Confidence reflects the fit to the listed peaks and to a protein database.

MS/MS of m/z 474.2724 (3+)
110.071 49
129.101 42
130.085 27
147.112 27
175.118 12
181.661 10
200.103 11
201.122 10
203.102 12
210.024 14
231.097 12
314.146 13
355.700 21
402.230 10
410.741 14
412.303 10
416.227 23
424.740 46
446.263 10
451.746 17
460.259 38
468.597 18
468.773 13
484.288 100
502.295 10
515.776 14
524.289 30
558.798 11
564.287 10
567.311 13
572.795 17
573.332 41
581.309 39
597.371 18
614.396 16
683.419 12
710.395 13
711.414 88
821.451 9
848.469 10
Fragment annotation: y1 +K (147.112), y4 +QNI (502.295), y5 +A (573.332), y6 +H (710.395), y6++ (355.700), b4 (484.288), b5 +L (597.371), b6 +N (711.414), b7 +H (848.469), b7++ (424.740), b8++ +A (460.259), b9++ +Q (524.289), b10++ +N (581.309), y1-H2O (129.101), y1-NH3 (130.085), y10-H2O++ (567.311), b7-NH3++ (416.227), b8-NH3++ (451.746), b9-NH3++ (515.776), b10-NH3++ (572.795), a6 (683.419), precursor-NH3+++ (468.597), int AQ (200.103), int AQN (314.146), H immonium (110.071)
Sequences that fit:
1. RLVDLNHAQNIK - firm, 99%
Modified residues: none
Elemental formula: C61H105N21O18
Calculated monoisotopic mass: 1419.7946 Da
Bonds covered: 8 of 11
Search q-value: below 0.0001
Measured neutral mass: 1419.795 Da
Residues the ladder does not order: R1-D4

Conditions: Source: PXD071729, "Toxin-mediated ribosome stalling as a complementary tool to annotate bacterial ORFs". Sample from Mycobacterium tuberculosis H37Rv. The peptides result from digestion with trypsin. Instrument of acquisition: Orbitrap Eclipse.